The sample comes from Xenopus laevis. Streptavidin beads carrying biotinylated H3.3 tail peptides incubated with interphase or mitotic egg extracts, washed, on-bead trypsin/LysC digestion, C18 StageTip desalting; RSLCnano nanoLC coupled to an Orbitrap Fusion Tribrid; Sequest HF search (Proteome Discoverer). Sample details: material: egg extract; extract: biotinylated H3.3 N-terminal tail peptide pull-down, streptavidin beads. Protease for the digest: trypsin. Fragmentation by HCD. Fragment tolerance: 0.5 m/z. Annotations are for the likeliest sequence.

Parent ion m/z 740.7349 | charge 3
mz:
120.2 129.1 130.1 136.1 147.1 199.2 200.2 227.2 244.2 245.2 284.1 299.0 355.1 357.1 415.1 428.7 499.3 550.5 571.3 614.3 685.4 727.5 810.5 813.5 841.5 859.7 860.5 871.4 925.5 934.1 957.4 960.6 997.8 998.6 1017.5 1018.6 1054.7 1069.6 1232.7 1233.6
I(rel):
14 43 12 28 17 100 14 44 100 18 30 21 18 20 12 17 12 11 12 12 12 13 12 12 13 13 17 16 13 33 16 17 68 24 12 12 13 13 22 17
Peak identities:
* 244.2 = y2
* 199.2 = a2
* 997.8 = y19²⁺
* 227.2 = b2
* 129.1 = y1-H2O
* 284.1 = b3
* 136.1 = Imm-Y
* 1232.7 = y11
* 357.1 = y3
* 355.1 = b4
* 860.5 = b9
* 147.1 = y1
* 1233.6 = y11 M+1
* 120.2 = Imm-F
* 727.5 = y7
* 1069.6 = y10
* 841.5 = y8
* 499.3 = y5
* 614.3 = y6
Best hit: LLGAFGEATKYLDNLDAALPK
Match confidence: 0.99
Monoisotopic mass: 2219.1838 Da
Precursor mass error: -0.4 ppm
Bonds covered: 13 of 20
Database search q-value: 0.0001
Neutral mass: 2219.183 Da
Residues the ladder does not order: F5-T9, L12-D13